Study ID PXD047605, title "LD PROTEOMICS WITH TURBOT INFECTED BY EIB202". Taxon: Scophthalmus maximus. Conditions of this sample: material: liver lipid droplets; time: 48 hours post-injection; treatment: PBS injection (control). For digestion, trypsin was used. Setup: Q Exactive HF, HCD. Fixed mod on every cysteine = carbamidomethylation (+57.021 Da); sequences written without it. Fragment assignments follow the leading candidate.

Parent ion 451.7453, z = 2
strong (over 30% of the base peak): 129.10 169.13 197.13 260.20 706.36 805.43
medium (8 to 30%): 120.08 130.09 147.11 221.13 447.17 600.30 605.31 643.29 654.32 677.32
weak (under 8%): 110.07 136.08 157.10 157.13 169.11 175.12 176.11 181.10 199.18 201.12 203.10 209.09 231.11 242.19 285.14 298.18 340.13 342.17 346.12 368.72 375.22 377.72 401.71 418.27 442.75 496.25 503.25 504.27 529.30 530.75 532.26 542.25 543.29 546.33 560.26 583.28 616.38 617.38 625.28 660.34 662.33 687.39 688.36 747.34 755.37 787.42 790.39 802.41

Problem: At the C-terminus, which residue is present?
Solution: Lysine, symbol K.

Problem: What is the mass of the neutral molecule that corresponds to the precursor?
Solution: Take the m/z, subtract 1.00728, multiply what remains by 2, and you get 901.476 Da.

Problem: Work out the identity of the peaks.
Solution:
* 147.11 = y1
* 260.20 = y2
* 375.22 = y3
* 504.27 = y4
* 605.31 = y5
* 706.36 = y6
* 805.43 = y7
* 197.13 = b2
* 298.18 = b3
* 643.29 = b6
* 129.10 = y1-H2O
* 130.09 = y1-NH3
* 242.19 = y2-H2O
* 787.42 = y7-H2O
* 625.28 = b6-H2O
* 169.13 = a2
* 201.12 = VT internal
* 203.10 = TT internal
* 346.12 = TED internal
* 447.17 = TTED internal

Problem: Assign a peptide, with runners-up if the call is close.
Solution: {"PVTTEDLK": "99%"}

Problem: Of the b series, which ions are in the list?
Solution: b2, b3 and b6.

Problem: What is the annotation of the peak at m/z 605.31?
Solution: The annotation at m/z 605.31 is y5, which stands for the last 5 residues (TEDLK), charge 1+.

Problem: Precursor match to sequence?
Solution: Error in ppm: +0.4 (calculated m/z 451.7451).